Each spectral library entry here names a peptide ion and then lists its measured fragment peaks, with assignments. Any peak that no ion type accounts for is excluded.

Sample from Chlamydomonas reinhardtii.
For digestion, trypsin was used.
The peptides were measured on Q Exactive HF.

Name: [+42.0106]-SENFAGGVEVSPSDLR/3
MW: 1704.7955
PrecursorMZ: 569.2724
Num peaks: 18
175.117 49 y1
226.080 16 int(EN-H2O)
241.083 22 b2-H2O
244.092 15 int(EN)
288.203 86 y2
294.161 37 y5++
373.133 25 b3
490.259 12 y4
520.203 35 b4
574.217 8 b5-NH3
587.316 100 y5
591.235 11 b5
674.349 79 y6
705.282 8 b7
773.416 44 y7
884.434 10 y8-H2O
902.454 36 y8
1115.564 8 y11
Assignment confidence: confident, 99%

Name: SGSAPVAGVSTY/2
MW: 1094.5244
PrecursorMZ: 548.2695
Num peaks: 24
145.059 27 b2
182.081 100 y1
214.082 94 b3-H2O
228.135 10 int(VAG)
232.093 37 b3
265.116 16 y2-H2O
268.165 34 int(APV)
283.128 49 y2
285.118 39 b4-H2O
303.130 13 b4
325.187 53 int(PVAG)
327.203 9 int(VAGV)
352.150 12 y3-H2O
370.161 11 y3
400.182 6 b5
424.257 32 int(PVAGV)
481.240 18 b6-H2O
499.246 9 b6
511.289 6 int(PVAGVS)
552.276 13 b7-H2O
609.300 22 b8-H2O
627.314 14 b8
708.362 7 b9-H2O
795.391 7 b10-H2O
Assignment confidence: confident, 99%

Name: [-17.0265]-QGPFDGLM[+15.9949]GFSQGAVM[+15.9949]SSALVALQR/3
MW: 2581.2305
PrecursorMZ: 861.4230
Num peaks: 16
175.119 56 y1
228.133 45 int(GAV)
266.114 42 b3
416.260 28 y3
487.299 57 y4
528.204 24 b5
585.225 53 b6
586.366 52 y5
698.312 24 b7
699.456 52 y6
770.486 49 y7
857.524 42 y8
944.552 100 y9
1027.584 59 y10-CH4SO
1091.585 65 y10
1126.661 28 y11-CH4SO
Assignment confidence: fairly confident, 90%

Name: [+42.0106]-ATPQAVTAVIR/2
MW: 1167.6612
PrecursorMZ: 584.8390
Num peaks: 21
171.113 4 int(AV)
175.118 36 y1
198.124 8 int(PQ-CO)
226.118 40 int(PQ)
271.175 3 y2-NH3
288.204 6 y2
294.145 11 b3-H2O
297.155 19 int(PQA)
387.271 6 y3
396.223 7 int(PQAV)
420.259 10 y8-H2O++
422.203 4 b4-H2O
458.307 11 y4
469.278 17 y9-NH3++
477.790 41 y9++
559.355 43 y5
658.424 42 y6
729.462 100 y7
840.493 19 y8-NH3
857.519 55 y8
954.572 54 y9
Assignment confidence: confident, 99%